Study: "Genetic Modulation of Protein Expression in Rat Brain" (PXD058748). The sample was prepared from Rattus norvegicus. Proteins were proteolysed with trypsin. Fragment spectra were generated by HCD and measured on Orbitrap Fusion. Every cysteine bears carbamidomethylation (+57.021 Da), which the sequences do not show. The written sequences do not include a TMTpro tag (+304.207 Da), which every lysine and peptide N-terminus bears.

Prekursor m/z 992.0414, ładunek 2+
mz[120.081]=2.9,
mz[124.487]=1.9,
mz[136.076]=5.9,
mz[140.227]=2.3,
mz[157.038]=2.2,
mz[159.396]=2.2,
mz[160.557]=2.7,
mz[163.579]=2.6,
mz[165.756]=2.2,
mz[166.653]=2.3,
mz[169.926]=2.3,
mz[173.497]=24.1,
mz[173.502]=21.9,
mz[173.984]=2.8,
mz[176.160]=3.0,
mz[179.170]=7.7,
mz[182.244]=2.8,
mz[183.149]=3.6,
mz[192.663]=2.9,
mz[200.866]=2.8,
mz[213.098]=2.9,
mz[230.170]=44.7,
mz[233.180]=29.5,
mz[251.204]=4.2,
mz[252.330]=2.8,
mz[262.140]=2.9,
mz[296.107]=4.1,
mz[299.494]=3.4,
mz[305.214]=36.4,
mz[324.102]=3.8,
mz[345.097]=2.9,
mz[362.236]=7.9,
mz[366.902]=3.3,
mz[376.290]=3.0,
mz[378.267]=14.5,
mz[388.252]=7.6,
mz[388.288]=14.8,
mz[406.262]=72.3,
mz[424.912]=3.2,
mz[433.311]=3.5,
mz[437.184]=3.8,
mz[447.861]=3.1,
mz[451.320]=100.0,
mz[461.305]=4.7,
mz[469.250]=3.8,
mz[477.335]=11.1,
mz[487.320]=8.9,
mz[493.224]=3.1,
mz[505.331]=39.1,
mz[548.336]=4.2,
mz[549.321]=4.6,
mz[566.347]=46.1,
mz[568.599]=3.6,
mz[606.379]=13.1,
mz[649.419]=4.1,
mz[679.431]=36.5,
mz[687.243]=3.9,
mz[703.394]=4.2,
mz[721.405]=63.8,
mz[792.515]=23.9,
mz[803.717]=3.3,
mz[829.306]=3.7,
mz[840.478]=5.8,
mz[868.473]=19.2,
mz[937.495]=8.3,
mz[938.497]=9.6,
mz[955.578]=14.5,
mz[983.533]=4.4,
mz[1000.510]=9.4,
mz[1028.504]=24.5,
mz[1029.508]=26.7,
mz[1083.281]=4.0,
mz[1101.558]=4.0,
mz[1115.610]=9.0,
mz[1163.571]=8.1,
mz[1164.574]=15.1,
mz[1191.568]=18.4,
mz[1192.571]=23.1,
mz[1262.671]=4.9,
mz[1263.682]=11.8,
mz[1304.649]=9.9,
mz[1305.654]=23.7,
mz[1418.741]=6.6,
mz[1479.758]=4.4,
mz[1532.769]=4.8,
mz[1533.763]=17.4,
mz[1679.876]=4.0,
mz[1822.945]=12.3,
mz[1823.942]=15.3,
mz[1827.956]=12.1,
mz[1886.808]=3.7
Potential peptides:
1. TVTDFCYLLDK [near certain, 99%]
Chemical formula: C78[13C]14H145N15[15N]4O26S
Matched intensity: 63%
Backbone bonds with an ion: 10 of 10
From protein: Protein SCAI (Scai, A0A8I6GB80)
Position in protein: 59-69
Taxon: Rattus norvegicus
Measured neutral mass: 1982.068 Da
Peak identities:
451.320	y1+
566.347	y2+
679.431	y3+
792.515	y4+
955.578	y5+
1115.610	y6+
1262.671	y7+
406.262	b1+
505.331	b2+
606.379	b3+
721.405	b4+
868.473	b5+
1028.504	b6+
1191.568	b7+
1304.649	b8+
1532.769	b10+
433.311	y1-H2O+
548.336	y2-H2O+
549.321	y2-NH3+
487.320	b2-H2O+
703.394	b4-H2O+
378.267	a1+
477.335	a2+
840.478	a5+
1000.510	a6+
1163.571	a7+
983.533	parent-NH3++
296.107	CY-CO internal
324.102	CY internal
437.184	CYL internal
120.081	Imm-F
136.076	Imm-Y
305.214	intact tag
1029.508	b6+ isotope
1192.571	b7+ isotope